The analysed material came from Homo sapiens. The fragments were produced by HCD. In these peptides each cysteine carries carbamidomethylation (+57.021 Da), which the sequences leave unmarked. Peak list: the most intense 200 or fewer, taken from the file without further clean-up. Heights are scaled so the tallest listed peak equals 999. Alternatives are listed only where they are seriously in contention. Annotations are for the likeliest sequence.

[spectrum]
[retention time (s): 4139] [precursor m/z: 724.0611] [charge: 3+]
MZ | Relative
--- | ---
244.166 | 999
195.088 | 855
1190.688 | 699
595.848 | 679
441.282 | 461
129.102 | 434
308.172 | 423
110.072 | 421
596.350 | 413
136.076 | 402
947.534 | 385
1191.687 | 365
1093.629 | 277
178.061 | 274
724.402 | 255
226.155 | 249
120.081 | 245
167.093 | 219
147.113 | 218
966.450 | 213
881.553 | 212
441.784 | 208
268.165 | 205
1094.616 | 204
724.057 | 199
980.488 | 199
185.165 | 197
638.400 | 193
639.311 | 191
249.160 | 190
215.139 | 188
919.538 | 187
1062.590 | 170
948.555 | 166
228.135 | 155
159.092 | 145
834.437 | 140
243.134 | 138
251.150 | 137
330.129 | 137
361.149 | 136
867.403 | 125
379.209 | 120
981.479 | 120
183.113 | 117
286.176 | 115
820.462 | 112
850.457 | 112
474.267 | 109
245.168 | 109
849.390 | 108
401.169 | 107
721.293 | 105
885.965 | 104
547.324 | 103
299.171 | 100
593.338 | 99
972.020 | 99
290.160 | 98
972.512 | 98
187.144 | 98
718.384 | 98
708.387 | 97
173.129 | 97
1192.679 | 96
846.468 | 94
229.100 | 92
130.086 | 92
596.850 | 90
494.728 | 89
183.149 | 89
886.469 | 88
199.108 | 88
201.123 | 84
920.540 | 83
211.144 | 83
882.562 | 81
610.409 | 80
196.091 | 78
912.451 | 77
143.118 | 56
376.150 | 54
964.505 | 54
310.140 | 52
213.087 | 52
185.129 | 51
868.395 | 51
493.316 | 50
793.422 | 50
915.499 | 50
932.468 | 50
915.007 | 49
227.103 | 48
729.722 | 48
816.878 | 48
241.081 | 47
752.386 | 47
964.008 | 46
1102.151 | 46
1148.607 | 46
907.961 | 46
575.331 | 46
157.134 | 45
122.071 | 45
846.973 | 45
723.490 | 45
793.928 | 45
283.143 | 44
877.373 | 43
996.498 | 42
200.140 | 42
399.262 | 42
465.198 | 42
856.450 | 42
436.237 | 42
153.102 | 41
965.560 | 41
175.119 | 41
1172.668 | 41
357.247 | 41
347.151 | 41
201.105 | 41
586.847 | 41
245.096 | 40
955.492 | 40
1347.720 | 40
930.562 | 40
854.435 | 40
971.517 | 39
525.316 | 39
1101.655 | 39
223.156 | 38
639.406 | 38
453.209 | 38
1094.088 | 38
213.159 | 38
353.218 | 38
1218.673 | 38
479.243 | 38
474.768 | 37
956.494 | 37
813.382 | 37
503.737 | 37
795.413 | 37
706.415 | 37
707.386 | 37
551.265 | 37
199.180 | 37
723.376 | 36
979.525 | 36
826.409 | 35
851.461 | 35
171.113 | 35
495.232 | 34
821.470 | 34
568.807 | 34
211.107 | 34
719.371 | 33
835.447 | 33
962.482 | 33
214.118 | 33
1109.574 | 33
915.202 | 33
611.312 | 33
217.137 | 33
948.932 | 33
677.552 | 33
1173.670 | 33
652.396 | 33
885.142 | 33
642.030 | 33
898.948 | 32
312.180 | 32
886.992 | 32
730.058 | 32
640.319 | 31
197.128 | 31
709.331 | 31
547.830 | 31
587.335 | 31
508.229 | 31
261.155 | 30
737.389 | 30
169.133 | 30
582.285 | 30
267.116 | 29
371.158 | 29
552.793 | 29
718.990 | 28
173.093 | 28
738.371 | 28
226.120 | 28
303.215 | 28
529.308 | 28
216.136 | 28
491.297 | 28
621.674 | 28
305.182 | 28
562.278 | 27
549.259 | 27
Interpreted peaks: 147.113 = y1, 244.166 = y2, 357.247 = y3, 881.553 = y8, 441.282 = y8++, 1093.629 = y10, 547.324 = y10++, 1190.688 = y11, 595.848 = y11++, 652.396 = y12++, 846.468 = y16++, 915.007 = y17++, 229.100 = b2, 479.243 = b4, 709.331 = b6, 867.403 = b8, 980.488 = b9, 964.008 = b18++, 129.102 = y1-H2O, 130.086 = y1-NH3, 226.155 = y2-H2O, 1172.668 = y11-H2O, 586.847 = y11-H2O++, 587.335 = y11-NH3++, 562.278 = b5-H2O, 849.390 = b8-H2O, 962.482 = b9-H2O, 898.948 = b17-NH3++, 955.492 = b18-NH3++, 201.105 = a2, 718.384 = precursor-NH3+++, 724.057 = precursor+++, 310.140 = PPD internal, 110.072 = Imm-H, 245.168 = y2 iso1, 441.784 = y8++ iso1, 547.830 = y10++ iso1, 596.350 = y11++ iso1, 596.850 = y11++ iso2, 846.973 = y16++ iso1, 882.562 = y8 iso1, 964.505 = b18++ iso1, 1173.670 = y11-H2O iso1, 1191.687 = y11 iso1
Rank 1: PMLHTESALPPDGRPTLLPK [highly likely, 90%]
Calculated mass: 2169.1616 Da | Mass error: -0.1 ppm | Explained intensity: 38% | Protein: Ectonucleotide pyrophosphatase/phosphodiesterase family member 7 (ENPP7, Q6UWV6) | Protein positions: 411-430 | Taxon: Homo sapiens | Residues whose order the peaks leave open: P1-M2, T5-E6, S7-A8, P11-D12, G13-L17